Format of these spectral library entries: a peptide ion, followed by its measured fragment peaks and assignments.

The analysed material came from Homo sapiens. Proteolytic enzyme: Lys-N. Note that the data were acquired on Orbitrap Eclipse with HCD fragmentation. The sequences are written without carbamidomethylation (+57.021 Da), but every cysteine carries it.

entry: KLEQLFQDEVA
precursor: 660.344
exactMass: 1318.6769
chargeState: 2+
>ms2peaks
120.081  1000 <imm. F>; 129.102  887; 1131.565  869 <b9>; 612.373  585 <b5>; 1002.513  554; 229.037  528;
759.444  455 <b6>; 893.436  375; 156.077  336; 136.076  335; 263.069  324; 189.123  319 <y2>;
280.095  317; 166.053  306; 887.497  223 <b7>; 245.077  182; 985.498  171 <b8-NH3>; 244.092  169;
229.007  166; 731.419  165; 410.138  159; 945.552  153; 1016.516  146; 182.045  145;
876.425  136; 822.401  132; 130.050  130; 262.120  127; 147.076  126; 1114.534  125 <b9-NH3>;
246.043  125; 677.356  122; 199.072  121; 584.375  116 <a5>; 595.345  114 <b5-NH3>; 1040.502  111;
129.067  110; 1230.247  107; 908.440  107; 692.636  105; 235.109  104; 823.392  102;
1154.561  101; 229.118  100; 843.450  100; 520.202  98 <internal-FQDE>; 1103.574  95 <a9>; 261.976  94;
499.287  93 <b4>; 427.171  92; 261.119  90; 374.128  84; 121.082  82 <imm. F isotope>; 356.612  77;
189.019  77
END
Confidence: almost certain